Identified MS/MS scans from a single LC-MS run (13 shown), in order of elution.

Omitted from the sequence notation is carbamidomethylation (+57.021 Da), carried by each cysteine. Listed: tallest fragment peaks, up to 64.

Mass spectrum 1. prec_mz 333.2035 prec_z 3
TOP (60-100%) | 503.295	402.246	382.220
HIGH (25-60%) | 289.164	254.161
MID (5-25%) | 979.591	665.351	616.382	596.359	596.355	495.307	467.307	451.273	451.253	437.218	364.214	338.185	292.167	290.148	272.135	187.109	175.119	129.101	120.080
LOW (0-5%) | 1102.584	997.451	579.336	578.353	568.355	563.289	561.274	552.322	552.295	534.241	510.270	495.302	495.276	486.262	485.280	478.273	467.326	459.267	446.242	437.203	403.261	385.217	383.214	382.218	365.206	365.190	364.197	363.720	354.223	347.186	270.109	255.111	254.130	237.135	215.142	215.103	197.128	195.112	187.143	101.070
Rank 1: RPQITINR
Estimated confidence: 99%
Not ruled out: nothing close
Mods: none | Calculated monoisotopic mass: 996.5829 Da | Matched intensity: 64% | Bond coverage: 6 of 7
Interpreted peaks: 503.30 [y4]; 382.22 [b3]; 402.25 [y3]; 254.16 [b2]; 289.16 [y2]; 467.31 [a4]; 364.21 [b3-H2O]; 272.14 [y2-NH3]; 175.12 [y1]; 616.38 [y5]; 596.36 [b5]; 354.22 [a3]; 363.72 [y6-H2O++]; 365.19 [b3-NH3]; 101.07 [imm(Q)]; 478.27 [b4-NH3]; 385.22 [y3-NH3]; 485.28 [y4-H2O]; 495.30 [b4]; 237.14 [b2-NH3]; 486.26 [y4-NH3]; 568.36 [a5]

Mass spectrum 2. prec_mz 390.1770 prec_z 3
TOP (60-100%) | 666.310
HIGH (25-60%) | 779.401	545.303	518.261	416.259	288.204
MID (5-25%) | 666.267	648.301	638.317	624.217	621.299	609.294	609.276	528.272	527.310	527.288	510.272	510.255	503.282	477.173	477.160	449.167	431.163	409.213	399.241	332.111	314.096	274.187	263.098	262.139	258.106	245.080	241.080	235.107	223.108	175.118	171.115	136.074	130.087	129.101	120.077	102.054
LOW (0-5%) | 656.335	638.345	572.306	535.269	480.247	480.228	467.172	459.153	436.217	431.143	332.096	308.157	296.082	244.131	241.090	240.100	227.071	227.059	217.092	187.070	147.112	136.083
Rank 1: EDSYEEQIR
Estimated confidence: 99%
Not ruled out: nothing close
Mods: none | Calculated monoisotopic mass: 1167.5044 Da | Matched intensity: 33% | Bond coverage: 6 of 8
Interpreted peaks: 416.26 [y3]; 288.20 [y2]; 545.30 [y4]; 136.07 [imm(Y)]; 175.12 [y1]; 314.10 [b3-H2O]; 102.05 [a1]; 399.24 [y3-NH3]; 527.29 [y4-H2O]; 477.16 [b4-H2O]; 245.08 [b2]; 624.22 [b5]; 332.11 [b3]; 528.27 [y4-NH3]; 656.34 [y5-H2O]

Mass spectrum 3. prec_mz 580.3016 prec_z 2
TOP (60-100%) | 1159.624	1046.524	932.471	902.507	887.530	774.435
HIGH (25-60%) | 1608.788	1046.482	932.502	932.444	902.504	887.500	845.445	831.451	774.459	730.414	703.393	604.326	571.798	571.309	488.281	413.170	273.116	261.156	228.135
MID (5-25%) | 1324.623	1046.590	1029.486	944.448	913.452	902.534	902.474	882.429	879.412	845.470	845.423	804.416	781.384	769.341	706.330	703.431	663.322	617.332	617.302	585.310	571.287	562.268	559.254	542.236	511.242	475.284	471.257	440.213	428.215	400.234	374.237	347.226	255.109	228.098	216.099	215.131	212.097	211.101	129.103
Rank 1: INSDIENLNK
Estimated confidence: 99%
Not ruled out: nothing close
Mods: none | Calculated monoisotopic mass: 1158.5881 Da | Matched intensity: 30% | Bond coverage: 8 of 9
Interpreted peaks: 932.47 [y8]; 1046.52 [y9]; 228.14 [b2]; 571.80 [parent-NH3++]; 730.41 [y6]; 845.45 [y7]; 261.16 [y2]; 413.17 [b4-NH3]; 488.28 [y4]; 374.24 [y3]; 1029.49 [y9-NH3]; 617.33 [y5]; 769.34 [b7-NH3]; 882.43 [b8-NH3]; 571.29 [parent-H2O++]; 471.26 [y4-NH3]; 129.10 [y1-H2O]

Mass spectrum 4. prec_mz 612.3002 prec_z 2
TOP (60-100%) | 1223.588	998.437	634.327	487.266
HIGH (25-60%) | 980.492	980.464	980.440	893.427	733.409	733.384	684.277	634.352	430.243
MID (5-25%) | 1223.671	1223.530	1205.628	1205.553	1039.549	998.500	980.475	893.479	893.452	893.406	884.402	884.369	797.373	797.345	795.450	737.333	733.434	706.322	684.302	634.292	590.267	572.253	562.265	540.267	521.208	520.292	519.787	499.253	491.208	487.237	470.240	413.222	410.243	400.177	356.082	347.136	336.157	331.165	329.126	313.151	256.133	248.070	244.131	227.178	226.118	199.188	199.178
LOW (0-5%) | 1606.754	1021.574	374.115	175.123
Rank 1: SGVSCVFGPGTR
Estimated confidence: 99%
Not ruled out: nothing close
Mods: only the fixed ones | Calculated monoisotopic mass: 1222.5765 Da | Matched intensity: 45% | Bond coverage: 8 of 11
Interpreted peaks: 634.33 [y6]; 487.27 [y5]; 1223.59 [parent]; 980.46 [y9]; 733.41 [y7]; 893.43 [y8]; 430.24 [y4]; 244.13 [b3]; 590.27 [b6]; 331.17 [b4]; 313.15 [b4-H2O]; 413.22 [y4-NH3]; 470.24 [y5-NH3]; 737.33 [b7]; 226.12 [b3-H2O]; 256.13 [internal PGT]; 572.25 [b6-H2O]; 562.27 [a6]; 540.27 [y10++]; 175.12 [y1]

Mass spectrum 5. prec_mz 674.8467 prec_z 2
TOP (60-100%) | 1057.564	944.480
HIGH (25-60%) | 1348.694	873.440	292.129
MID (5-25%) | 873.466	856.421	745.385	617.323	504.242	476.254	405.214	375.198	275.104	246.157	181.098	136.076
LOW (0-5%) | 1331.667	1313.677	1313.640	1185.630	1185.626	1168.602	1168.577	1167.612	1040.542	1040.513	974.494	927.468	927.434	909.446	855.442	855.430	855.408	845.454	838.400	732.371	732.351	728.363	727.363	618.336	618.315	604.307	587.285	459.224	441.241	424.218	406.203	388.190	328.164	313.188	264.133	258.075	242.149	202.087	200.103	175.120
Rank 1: YQLAQQLEEAR
Estimated confidence: 99%
Not ruled out: nothing close
Mods: none | Calculated monoisotopic mass: 1347.6783 Da | Matched intensity: 90% | Bond coverage: 10 of 10
Interpreted peaks: 1057.56 [y9]; 944.48 [y8]; 292.13 [b2]; 1348.69 [parent]; 873.44 [y7]; 745.39 [y6]; 136.08 [imm(Y)]; 405.21 [b3]; 617.32 [y5]; 504.24 [y4]; 275.10 [b2-NH3]; 856.42 [y7-NH3]; 375.20 [y3]; 246.16 [y2]; 476.25 [b4]; 1168.60 [y10-NH3]; 313.19 [internal QLA]; 604.31 [b5]; 1167.61 [y10-H2O]; 264.13 [a2]; 1040.54 [y9-NH3]; 175.12 [y1]; 728.36 [y6-NH3]; 845.45 [b7]; 1185.63 [y10]; 388.19 [b3-NH3]; 459.22 [b4-NH3]; 732.37 [b6]; 974.49 [b8]; 587.29 [b5-NH3]; 328.16 [internal AQQ]; 242.15 [internal QL]; 200.10 [internal AQ]; 855.43 [y7-H2O]

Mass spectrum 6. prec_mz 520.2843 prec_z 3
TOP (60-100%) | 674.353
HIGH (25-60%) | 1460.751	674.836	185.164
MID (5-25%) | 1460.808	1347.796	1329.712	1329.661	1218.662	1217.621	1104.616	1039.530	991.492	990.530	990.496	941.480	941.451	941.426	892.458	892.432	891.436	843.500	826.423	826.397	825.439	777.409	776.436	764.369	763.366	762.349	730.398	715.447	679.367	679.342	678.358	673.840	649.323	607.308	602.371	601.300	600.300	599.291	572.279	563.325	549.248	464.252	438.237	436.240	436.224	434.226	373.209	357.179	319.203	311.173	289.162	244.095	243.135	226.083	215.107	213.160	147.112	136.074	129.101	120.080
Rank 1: VIENIVDKVDDATK
Estimated confidence: 99%
Not ruled out: nothing close
Mods: none | Calculated monoisotopic mass: 1557.8250 Da | Matched intensity: 21% | Bond coverage: 9 of 13
Interpreted peaks: 185.16 [a2]; 213.16 [b2]; 673.84 [y12++]; 1329.66 [y12-NH3]; 549.25 [y5]; 891.44 [y8]; 319.20 [y3]; 990.50 [y9]; 438.24 [b4-H2O]; 147.11 [y1]; 1217.62 [y11]; 129.10 [y1-H2O]; 434.23 [y4]; 730.40 [y13++]

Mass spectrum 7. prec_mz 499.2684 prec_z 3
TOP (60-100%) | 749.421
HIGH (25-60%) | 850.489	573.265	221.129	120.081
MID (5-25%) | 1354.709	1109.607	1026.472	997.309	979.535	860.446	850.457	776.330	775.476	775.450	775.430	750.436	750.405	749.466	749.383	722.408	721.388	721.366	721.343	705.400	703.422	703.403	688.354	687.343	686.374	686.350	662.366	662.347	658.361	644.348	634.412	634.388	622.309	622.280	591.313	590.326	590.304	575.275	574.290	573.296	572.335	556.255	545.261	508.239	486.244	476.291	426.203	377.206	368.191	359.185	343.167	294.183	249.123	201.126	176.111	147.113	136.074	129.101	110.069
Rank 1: KTFDIGIVNMETK
Estimated confidence: 90%
Not ruled out: nothing close
Mods: none | Calculated monoisotopic mass: 1494.7752 Da | Matched intensity: 16% | Bond coverage: 6 of 12
Interpreted peaks: 120.08 [imm(F)]; 662.35 [b6]; 622.28 [y5]; 775.43 [b7]; 721.37 [y6]; 508.24 [y4]; 147.11 [y1]; 644.35 [b6-H2O]; 129.10 [y1-H2O]; 377.21 [y3]; 359.19 [y3-H2O]

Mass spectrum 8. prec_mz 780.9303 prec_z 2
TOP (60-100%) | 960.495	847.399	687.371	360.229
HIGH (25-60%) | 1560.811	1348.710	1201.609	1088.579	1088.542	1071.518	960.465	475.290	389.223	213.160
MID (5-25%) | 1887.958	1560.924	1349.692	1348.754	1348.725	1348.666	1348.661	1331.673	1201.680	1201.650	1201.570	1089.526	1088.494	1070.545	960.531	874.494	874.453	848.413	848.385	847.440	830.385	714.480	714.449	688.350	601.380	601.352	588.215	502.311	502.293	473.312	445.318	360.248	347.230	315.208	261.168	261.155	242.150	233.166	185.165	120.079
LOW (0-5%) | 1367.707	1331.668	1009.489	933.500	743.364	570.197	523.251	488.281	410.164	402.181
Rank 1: IVFIQLCPDGASIK
Estimated confidence: 99%
Not ruled out: nothing close
Mods: only the fixed ones | Calculated monoisotopic mass: 1559.8382 Da | Matched intensity: 64% | Bond coverage: 8 of 13
Interpreted peaks: 687.37 [y7]; 847.40 [y8]; 960.50 [y9]; 360.23 [b3]; 1088.54 [y10]; 213.16 [b2]; 1071.52 [y10-NH3]; 1201.61 [y11]; 1348.71 [y12]; 475.29 [y5]; 389.22 [internal FIQ]; 185.17 [a2]; 601.38 [b5]; 473.31 [b4]; 714.45 [b6]; 120.08 [imm(F)]; 242.15 [internal IQ]; 445.32 [a4]; 347.23 [y3]; 830.39 [y8-NH3]; 1070.55 [y10-H2O]; 874.49 [b7]; 402.18 [internal QLC]; 1331.67 [y12-NH3]

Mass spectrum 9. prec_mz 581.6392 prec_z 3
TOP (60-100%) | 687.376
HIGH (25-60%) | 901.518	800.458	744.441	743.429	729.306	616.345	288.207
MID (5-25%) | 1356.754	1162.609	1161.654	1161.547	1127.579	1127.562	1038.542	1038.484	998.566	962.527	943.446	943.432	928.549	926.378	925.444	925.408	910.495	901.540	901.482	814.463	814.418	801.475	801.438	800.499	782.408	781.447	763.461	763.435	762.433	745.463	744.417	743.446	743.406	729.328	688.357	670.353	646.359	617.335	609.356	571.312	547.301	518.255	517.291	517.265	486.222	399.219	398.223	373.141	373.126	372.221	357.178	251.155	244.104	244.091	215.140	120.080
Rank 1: DQEINELTIAVNDLR
Estimated confidence: 99%
Not ruled out: nothing close
Mods: none | Calculated monoisotopic mass: 1741.8846 Da | Matched intensity: 48% | Bond coverage: 10 of 14
Interpreted peaks: 687.38 [y6]; 616.35 [y5]; 288.21 [y2]; 800.46 [y7]; 901.52 [y8]; 729.31 [b6]; 517.27 [y4]; 244.09 [b2]; 486.22 [b4]; 925.41 [b8-H2O]; 373.14 [b3]; 357.18 [internal EIN]; 670.35 [y6-NH3]; 1127.56 [b10]; 215.14 [internal LT]; 943.43 [b8]

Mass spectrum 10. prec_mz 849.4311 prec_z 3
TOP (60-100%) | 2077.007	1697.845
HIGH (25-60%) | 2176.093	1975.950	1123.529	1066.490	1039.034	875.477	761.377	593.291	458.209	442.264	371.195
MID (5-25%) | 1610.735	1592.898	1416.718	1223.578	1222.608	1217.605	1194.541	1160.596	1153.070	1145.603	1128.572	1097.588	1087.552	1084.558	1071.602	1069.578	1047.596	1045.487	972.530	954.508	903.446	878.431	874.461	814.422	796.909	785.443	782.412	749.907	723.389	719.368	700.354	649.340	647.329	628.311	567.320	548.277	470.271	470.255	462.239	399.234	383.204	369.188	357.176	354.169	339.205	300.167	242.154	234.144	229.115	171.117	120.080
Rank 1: LGAEVTAVEFLGHVGGMGIDMEVSK
Estimated confidence: 90%
Not ruled out: nothing close
Mods: none | Calculated monoisotopic mass: 2545.2556 Da | Matched intensity: 35% | Bond coverage: 10 of 24
Interpreted peaks: 2077.01 [y20]; 2176.09 [y21]; 1975.95 [y19]; 1123.53 [y11]; 371.20 [b4]; 442.26 [a5]; 1066.49 [y10]; 593.29 [y5]; 357.18 [internal GAEV]; 120.08 [imm(F)]; 903.45 [y17++]; 1153.07 [y22++]; 234.14 [y2]; 242.15 [b3]; 470.26 [b5]; 878.43 [y8]

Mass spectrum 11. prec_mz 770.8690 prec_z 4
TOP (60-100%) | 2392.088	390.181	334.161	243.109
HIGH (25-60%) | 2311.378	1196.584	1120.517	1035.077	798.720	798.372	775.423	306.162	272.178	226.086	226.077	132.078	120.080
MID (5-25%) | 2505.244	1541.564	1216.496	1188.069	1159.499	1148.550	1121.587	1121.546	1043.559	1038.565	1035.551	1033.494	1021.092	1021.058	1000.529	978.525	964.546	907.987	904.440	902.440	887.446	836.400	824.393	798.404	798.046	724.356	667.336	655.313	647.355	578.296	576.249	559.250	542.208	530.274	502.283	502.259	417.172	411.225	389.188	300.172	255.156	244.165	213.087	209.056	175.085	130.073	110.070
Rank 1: NQFWIPDGFLHGFQCLSEEGAHVTYK
Estimated confidence: 90%
Not ruled out: nothing close
Mods: only the fixed ones | Calculated monoisotopic mass: 3079.4287 Da | Matched intensity: 36% | Bond coverage: 10 of 25
Interpreted peaks: 2392.09 [y21]; 390.18 [b3]; 243.11 [b2]; 775.42 [y7]; 120.08 [imm(F)]; 1120.52 [y10]; 226.09 [b2-NH3]; 904.44 [y8]; 576.25 [b4]; 110.07 [imm(H)]; 411.23 [y3]; 798.05 [y21+++]; 647.36 [y5]; 1033.49 [y9]

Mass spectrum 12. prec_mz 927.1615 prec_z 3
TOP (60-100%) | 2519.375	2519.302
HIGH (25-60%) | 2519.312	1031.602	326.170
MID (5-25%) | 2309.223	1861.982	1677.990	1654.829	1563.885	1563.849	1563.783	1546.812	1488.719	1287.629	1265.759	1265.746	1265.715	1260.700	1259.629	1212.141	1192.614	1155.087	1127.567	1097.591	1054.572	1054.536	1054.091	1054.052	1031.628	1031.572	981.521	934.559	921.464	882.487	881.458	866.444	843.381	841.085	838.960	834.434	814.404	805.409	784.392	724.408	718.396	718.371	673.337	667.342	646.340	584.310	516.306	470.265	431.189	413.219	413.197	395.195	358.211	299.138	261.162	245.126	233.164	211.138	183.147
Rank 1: FIPLDSPFADIPNSPHPPIFAAIFR
Estimated confidence: 90%
Not ruled out: nothing close
Mods: none | Calculated monoisotopic mass: 2778.4534 Da | Matched intensity: 30% | Bond coverage: 11 of 24
Interpreted peaks: 2519.31 [y23]; 1031.60 [y9]; 326.17 [internal PLD]; 1563.85 [y14]; 1054.05 [y19++]; 1097.59 [y20++]; 233.16 [a2]; 431.19 [internal PFAD]; 516.31 [y9++]; 261.16 [b2]; 1265.72 [y11]; 1546.81 [y14-NH3]; 358.21 [b3]; 838.96 [y15++]; 1155.09 [y21++]; 724.41 [y6]; 934.56 [y8]

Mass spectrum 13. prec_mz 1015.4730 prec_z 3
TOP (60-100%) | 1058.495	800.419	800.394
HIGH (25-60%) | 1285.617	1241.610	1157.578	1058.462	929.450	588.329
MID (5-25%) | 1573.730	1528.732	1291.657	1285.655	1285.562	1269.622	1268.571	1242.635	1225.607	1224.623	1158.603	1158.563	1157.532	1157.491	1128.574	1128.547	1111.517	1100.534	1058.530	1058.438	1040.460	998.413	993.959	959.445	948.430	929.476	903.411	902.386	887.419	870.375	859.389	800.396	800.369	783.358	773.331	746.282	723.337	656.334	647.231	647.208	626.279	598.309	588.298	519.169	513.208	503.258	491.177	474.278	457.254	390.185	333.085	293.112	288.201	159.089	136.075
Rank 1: YEYGIFNQLICDGWQVEEPDNWLR
Estimated confidence: 99%
Not ruled out: nothing close
Mods: only the fixed ones | Calculated monoisotopic mass: 3043.3811 Da | Matched intensity: 46% | Bond coverage: 14 of 23
Interpreted peaks: 1058.50 [y8]; 1157.58 [y9]; 929.45 [y7]; 1241.61 [b10]; 1285.62 [y10]; 588.33 [y4]; 159.09 [imm(W)]; 626.28 [b5]; 293.11 [b2]; 513.21 [internal PDNW]; 1573.73 [b13]; 333.09 [internal CDG]; 1128.55 [b9]; 1528.73 [y12]; 1111.52 [b9-NH3]; 474.28 [y3]; 288.20 [y2]; 519.17 [internal CDGW]; 800.40 [y6]; 902.39 [y14++]; 457.25 [y3-NH3]; 1040.46 [y8-H2O]; 136.08 [imm(Y)]; 998.41 [b8-NH3]; 870.38 [b7-NH3]; 1100.53 [a9]; 503.26 [internal IFNQ]; 1268.57 [y10-NH3]

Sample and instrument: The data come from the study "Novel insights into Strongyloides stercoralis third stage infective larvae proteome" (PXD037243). Species of origin: Strongyloides stercoralis. The study characterises the proteome of Strongyloides stercoralis infective third-stage larvae (iL3) cultured from the stool of an infected person. Identified proteins were annotated by GO and InterPro terms and screened for low homology and predicted B-cell epitopes to propose serodiagnostic candidates. There is no comparison between conditions. Experimental condition: material: infective third-stage larvae (iL3); time: 3 days agar plate culture; extract: RapiGest SF in TEAB lysate, tryptic digest. Enzymatic digestion was performed using trypsin. The measurements were made on TripleTOF 5600.